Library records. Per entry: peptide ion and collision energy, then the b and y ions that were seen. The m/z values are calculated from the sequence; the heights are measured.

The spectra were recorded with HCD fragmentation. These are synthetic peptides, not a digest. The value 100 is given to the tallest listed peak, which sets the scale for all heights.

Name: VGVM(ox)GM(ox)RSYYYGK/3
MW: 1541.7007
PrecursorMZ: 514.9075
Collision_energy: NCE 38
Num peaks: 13
147.113 83 y1
157.097 46 b2
204.134 100 y2
256.166 8 b3
367.198 59 y3
530.261 15 y4
570.761 14 y9++
588.762 12 b10++
644.278 16 y10++
722.323 18 y12++
850.391 11 b8
1013.454 20 b9
1176.518 13 b10

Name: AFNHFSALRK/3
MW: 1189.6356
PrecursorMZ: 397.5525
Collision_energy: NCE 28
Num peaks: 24
147.113 2 y1
208.653 2 y3++
219.113 11 b2
235.611 1 b4++
244.171 2 y4++
287.687 2 y5++
303.214 4 y2
309.145 1 b5++
333.156 1 b3
352.661 1 b6++
361.221 5 y6++
416.298 12 y3
429.751 61 y7++
486.772 100 y8++
487.335 14 y4
522.772 1 b9++
560.307 86 y9++
574.367 48 y5
617.283 1 b5
704.315 1 b6
721.436 47 y6
775.352 1 b7
858.494 6 y7
972.537 1 y8

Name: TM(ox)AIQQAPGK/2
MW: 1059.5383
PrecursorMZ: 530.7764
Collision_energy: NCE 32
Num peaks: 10
147.113 30 y1
204.134 15 y2
249.090 73 b2
301.187 100 y3
320.127 25 b3
372.224 37 y4
433.212 18 b4
628.341 45 y6
741.425 35 y7
812.462 85 y8

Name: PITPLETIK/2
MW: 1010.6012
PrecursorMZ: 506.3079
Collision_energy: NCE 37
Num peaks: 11
147.113 64 y1
211.144 100 b2
260.197 21 y2
312.192 41 b3
350.716 9 y6++
361.245 30 y3
490.287 35 y4
603.371 14 y5
700.424 79 y6
801.472 76 y7
914.556 15 y8

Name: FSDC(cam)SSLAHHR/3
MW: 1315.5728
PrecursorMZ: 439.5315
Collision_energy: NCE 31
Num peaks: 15
175.119 75 y1
225.122 22 y3++
235.108 26 b2
312.178 72 y2
360.699 12 y6++
404.215 23 y7++
449.237 67 y3
484.230 71 y8++
520.274 62 y4
541.743 64 y9++
585.259 100 y10++
633.358 27 y5
720.390 43 y6
807.422 59 y7
967.453 15 y8

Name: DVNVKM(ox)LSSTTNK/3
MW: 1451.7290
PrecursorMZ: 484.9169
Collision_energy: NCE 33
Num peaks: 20
147.113 54 y1
215.103 63 b2
261.156 49 y2
329.146 39 b3
362.203 39 y3
428.214 34 b4
452.234 6 b8++
463.251 39 y4
513.268 79 y9++
546.274 5 b10++
550.283 100 y5
556.309 10 b5
562.803 16 y10++
619.824 54 y11++
637.315 96 y6
703.344 33 b6
750.399 52 y7
816.428 15 b7
897.435 52 y8
1025.530 28 y9

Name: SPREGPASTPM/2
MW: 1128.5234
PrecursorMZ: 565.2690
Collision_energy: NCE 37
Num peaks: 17
150.058 2 y1
185.092 1 b2
247.111 100 y2
264.132 1 b5++
312.659 1 b6++
341.193 2 b3
348.159 3 y3
391.693 1 b8++
470.236 2 b4
473.227 1 y9++
527.257 4 b5
624.310 1 b6
660.302 1 y7
695.347 11 b7
782.379 8 b8
883.427 16 b9
945.446 1 y9

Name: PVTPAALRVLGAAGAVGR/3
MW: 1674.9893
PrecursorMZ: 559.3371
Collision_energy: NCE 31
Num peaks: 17
175.119 2 y1
197.128 30 b2
298.176 20 b3
331.209 1 y3
453.282 1 b9++
459.267 2 y5
530.305 2 y6
570.354 3 y12++
601.342 1 y7
605.873 5 y13++
641.391 8 y14++
658.363 3 y8
689.917 100 y15++
740.441 79 y16++
771.447 1 y9
789.976 17 y17++
870.516 1 y10

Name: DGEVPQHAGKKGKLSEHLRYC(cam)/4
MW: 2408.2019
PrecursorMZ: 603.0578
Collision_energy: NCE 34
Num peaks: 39
173.056 29 b2
179.048 16 y1
302.098 80 b3
342.112 3 y2
374.682 7 y5++
401.167 4 b4
439.203 1 y6++
464.247 1 y11+++
482.719 4 y7++
498.213 6 y3
498.219 6 b5
506.945 1 y12+++
510.249 1 b10++
525.952 1 y13+++
539.261 4 y8++
549.631 3 y14+++
595.318 30 y15+++
603.308 9 y9++
611.297 10 y4
631.819 7 y10++
638.004 6 y16+++
638.006 6 b18+++
670.355 100 y17+++
695.867 7 y11++
703.378 14 y18+++
746.392 1 y19+++
748.356 10 y5
759.914 1 y12++
765.399 1 y20+++
788.425 12 y13++
823.943 18 y14++
877.398 3 y6
892.473 24 y15++
956.502 2 y16++
956.505 2 b18++
964.431 8 y7
1005.029 3 y17++
1077.515 5 y8
1262.631 3 y10

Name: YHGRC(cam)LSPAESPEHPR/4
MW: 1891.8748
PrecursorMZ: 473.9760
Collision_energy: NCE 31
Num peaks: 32
175.119 22 y1
205.119 17 y3++
272.172 69 y2
301.130 58 b2
318.167 63 y5++
337.645 3 b5++
340.502 9 y9+++
361.683 32 y6++
369.512 3 y10+++
394.187 16 b6++
409.231 69 y3
420.193 5 b11+++
426.204 10 y7++
437.703 49 b7++
461.723 4 y8++
486.229 13 b8++
510.249 24 y9++
521.748 38 b9++
531.591 10 y14+++
538.273 37 y4
553.765 4 y10++
577.278 14 y15+++
586.269 43 b10++
629.785 20 b11++
635.326 100 y5
722.358 37 y6
742.833 3 b13++
787.367 9 b6
851.401 26 y7
874.399 22 b7
922.438 18 y8
1019.490 3 y9

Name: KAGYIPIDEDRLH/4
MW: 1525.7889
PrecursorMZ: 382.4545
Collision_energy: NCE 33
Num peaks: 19
156.077 100 y1
200.139 2 b2
213.135 1 y3++
257.161 2 b3
269.161 8 y2
270.648 2 y4++
332.170 4 y8+++
335.169 2 y5++
392.683 7 y6++
420.219 23 b11+++
420.224 23 b4
425.262 3 y3
449.225 5 y7++
497.751 5 y8++
533.308 3 b5
540.289 5 y4
669.331 7 y5
784.358 19 y6
897.442 6 y7